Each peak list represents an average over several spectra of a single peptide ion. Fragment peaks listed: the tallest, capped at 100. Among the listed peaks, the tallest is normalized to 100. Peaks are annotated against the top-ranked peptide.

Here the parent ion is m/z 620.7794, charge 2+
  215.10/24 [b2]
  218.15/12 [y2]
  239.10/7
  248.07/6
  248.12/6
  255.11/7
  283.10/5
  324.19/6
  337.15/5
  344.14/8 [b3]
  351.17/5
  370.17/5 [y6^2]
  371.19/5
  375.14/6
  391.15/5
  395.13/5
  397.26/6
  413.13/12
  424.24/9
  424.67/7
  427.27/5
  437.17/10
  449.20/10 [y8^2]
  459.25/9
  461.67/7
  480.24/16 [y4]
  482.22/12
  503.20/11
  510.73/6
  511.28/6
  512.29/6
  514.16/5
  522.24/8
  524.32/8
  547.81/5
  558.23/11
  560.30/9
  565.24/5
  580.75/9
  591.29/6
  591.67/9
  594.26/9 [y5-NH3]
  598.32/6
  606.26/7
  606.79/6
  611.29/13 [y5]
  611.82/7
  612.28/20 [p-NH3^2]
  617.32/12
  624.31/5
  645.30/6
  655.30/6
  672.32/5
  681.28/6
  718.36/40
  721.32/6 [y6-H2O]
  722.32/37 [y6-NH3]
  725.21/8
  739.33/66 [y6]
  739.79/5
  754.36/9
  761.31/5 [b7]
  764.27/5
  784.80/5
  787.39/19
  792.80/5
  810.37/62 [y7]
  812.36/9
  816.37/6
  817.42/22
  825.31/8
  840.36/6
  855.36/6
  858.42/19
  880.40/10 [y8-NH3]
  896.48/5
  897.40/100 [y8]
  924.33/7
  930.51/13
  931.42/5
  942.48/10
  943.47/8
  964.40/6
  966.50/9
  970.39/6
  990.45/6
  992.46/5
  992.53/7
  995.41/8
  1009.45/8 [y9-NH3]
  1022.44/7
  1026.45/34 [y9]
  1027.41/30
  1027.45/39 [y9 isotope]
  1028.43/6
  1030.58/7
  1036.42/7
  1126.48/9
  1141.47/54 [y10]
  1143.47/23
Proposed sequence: VDESAQMDFAK
Reliability: 99%
Lower-ranked matches: none close
Modifications: none | Calculated mass: 1239.5442 Da | Explained intensity: 44% | Bonds covered: 8 of 10 | Order not shown by the fragments: D8-F9, A10-K11

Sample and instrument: Sample species: Zea mays. Dissociation method: CID.